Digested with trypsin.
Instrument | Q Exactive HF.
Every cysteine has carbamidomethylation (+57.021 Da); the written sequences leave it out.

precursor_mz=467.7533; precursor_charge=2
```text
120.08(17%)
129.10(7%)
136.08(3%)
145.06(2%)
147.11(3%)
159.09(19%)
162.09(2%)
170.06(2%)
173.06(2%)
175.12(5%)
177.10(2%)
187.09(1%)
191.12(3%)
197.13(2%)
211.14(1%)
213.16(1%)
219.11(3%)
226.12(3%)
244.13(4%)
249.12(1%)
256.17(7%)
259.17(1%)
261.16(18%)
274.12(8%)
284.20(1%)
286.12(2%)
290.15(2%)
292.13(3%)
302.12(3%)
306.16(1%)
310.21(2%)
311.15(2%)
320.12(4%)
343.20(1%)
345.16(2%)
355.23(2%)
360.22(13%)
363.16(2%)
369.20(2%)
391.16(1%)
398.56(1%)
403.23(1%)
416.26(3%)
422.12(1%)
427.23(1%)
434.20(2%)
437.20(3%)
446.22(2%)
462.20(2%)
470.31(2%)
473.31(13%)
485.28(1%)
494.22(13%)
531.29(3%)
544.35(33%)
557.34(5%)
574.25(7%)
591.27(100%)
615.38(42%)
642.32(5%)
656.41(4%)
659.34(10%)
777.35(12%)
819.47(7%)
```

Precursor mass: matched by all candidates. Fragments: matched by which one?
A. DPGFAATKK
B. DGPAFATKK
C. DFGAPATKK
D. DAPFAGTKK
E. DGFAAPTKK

E, peptide DGFAAPTKK. b and y ions with a match: 2 for A, 3 for B, 6 for C, 2 for D and 9 for E.

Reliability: high, 99%
Ions assigned: 615.38: y(6), 544.35: y(5), 120.08: Imm-F, 473.31: y(4), 129.10: y(1)-H2O, 819.47: y(8), 320.12: b(3), 302.12: b(3)-H2O, 292.13: a(3), 147.11: y(1), 462.20: b(5), 290.15: int. FAA, 173.06: b(2), 145.06: a(2), 391.16: b(4)